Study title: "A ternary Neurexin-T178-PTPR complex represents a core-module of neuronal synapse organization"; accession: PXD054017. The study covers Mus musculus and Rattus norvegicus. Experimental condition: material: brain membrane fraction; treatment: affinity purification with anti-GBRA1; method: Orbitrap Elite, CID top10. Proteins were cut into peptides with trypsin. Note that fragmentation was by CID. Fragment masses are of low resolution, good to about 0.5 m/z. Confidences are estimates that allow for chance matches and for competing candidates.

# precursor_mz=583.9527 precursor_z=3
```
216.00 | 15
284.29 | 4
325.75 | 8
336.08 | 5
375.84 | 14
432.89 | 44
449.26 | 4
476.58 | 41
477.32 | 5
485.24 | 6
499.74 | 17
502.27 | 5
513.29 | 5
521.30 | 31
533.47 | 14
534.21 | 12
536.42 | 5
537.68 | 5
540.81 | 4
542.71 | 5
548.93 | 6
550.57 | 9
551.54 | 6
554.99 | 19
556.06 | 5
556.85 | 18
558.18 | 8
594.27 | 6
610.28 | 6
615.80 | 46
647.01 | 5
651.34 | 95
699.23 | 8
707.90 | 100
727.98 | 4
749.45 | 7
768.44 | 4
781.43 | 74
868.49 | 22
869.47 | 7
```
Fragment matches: {"594.27": "y4", "476.58": "y8^2", "534.21": "y9^2", "615.80": "y10^2", "651.34": "y11^2", "707.90": "y12^2", "781.43": "y13^2", "521.30": "y13^3", "554.99": "y14^3", "336.08": "b3", "449.26": "b4", "699.23": "y12-H2O^2", "502.27": "b5-H2O", "513.29": "b10-H2O^2"}
Best hit: STM[Oxidation]LAYDASSIQYRK
Certainty: 0.99
PTMs: oxidation on M3
Mass error: -2.3 ppm
Intensity explained: 64%
Bonds covered: 8 of 14
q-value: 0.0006
Neutral mass: 1748.836 Da
Order taken from the database: A8-I11, Q12-K15